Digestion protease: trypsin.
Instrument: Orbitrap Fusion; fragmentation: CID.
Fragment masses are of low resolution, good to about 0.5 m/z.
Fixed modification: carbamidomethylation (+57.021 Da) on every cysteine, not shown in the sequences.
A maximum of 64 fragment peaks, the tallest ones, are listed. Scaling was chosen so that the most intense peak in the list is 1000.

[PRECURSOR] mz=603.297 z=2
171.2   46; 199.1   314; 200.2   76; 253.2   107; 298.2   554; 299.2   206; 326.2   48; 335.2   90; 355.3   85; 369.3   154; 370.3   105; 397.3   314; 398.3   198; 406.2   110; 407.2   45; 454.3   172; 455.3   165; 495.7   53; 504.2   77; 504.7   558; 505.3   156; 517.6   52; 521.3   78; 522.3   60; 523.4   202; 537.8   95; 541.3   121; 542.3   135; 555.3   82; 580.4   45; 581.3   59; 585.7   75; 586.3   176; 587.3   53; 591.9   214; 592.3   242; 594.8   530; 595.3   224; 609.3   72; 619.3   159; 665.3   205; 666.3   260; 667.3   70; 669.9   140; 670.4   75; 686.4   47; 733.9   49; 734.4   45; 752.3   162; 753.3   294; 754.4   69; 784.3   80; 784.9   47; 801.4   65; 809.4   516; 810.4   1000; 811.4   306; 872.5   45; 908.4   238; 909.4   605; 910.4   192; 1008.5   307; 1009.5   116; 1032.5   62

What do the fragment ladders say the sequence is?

The precursor m/z of 603.297 at charge 2+ translates to a neutral mass of 1204.579 Da.

From the C-terminus, the y series, with water plus one proton (19.018) as its origin:
y2 335.2: +316.2 = a mass that would fit C(+57.02) + R
y3 406.2: +71.0 = A
y4 521.3: +115.1 = D
y6 665.3: +144.0 = a mass that would fit G + S
y7 752.3: +87.0 = S
y8 809.4: +57.1 = G
y9 908.4: +99.0 = V
Last y ion to MH+: 297.2 = a mass that would fit C(+57.02) + H

Here is the b series, read from the N-terminus and starting from a proton (1.007):
b2 199.1: +198.1 = a mass that would fit P + T, or V + V
b3 298.2: +99.1 = V
b4 397.3: +99.1 = V
b5 454.3: +57.0 = G
b6 541.3: +87.0 = S

The steps fix [gap 198.1]VVGS[gap 144.0]DA[gap 316.2], where a mass stands for residues that they leave open.

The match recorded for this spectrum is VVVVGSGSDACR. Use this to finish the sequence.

198.1 Da is VV, whose residues add up to 198.137.
144.0 Da is GS, whose residues add up to 144.053.
316.2 Da is C(cam)R, whose residues add up to 316.132.
Calculated mass 1204.587 Da; observed 1204.579 Da.

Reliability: very strong
Assigned peaks:
ion	m/z
y10^2	504.7
b3	298.2
y8	809.4
b2	199.1
b4	397.3
y9	908.4
y6	665.3
b6-H2O	523.4
b5	454.3
y7	752.3
a4	369.3
b6	541.3
y3	406.2
y2	335.2
y4	521.3
a2	171.2
b7-H2O	580.4
y7-H2O	734.4